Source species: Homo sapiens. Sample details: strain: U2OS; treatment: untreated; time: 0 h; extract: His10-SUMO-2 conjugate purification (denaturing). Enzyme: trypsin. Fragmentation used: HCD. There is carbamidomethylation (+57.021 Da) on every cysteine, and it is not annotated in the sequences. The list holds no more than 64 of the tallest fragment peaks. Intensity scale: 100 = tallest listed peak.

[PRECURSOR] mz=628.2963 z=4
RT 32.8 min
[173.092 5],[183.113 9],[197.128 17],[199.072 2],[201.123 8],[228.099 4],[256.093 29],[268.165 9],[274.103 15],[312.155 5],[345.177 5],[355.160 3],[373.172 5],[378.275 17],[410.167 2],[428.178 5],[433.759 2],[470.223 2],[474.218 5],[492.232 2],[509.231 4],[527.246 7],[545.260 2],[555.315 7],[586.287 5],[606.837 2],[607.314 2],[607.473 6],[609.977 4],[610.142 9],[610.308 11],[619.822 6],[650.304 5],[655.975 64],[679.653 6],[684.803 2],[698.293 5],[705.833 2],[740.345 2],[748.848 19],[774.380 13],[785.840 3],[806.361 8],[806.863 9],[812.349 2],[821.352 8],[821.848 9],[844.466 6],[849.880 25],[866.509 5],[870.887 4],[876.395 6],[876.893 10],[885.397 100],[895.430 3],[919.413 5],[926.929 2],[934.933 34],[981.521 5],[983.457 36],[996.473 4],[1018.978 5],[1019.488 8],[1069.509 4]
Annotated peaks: y12 2+ (748.85) | y13 2+ (806.36) | y14 2+ (849.88) | y15 2+ (885.40) | y16 2+ (934.93) | y17 2+ (983.46) | y17 3+ (655.98) | y18 2+ (1018.98) | y18 3+ (679.65) | y19 2+ (1069.51) | b3 (274.10) | b4 (373.17) | b5 (474.22) | b6 (545.26) | y12-NH3 2+ (740.35) | y15-H2O 2+ (876.40) | y15-NH3 2+ (876.89) | b3-H2O (256.09) | b4-H2O (355.16) | b6-H2O (527.25) | b11-H2O (996.47) | a4 (345.18) | internal TA (173.09) | internal VT-H2O (183.11) | internal PV (197.13) | internal VT (201.12) | internal APV (268.17) | internal PVASD (470.22) | y13 2+ M+1 (806.86) | y18 2+ M+1 (1019.49)
Ranked matches:
* GSEVTAPVASDSSYRNECPRAEK, probability 0.90
Modified residues: only the fixed ones | Theoretical neutral mass: 2509.1503 Da | Share of listed intensity explained: 73% | Bond coverage: 9 of 22 | Protein: PHD finger protein 20-like protein 1 (PHF20L1, A8MW92) | Taxon: Homo sapiens | Observed mass: 2509.156 Da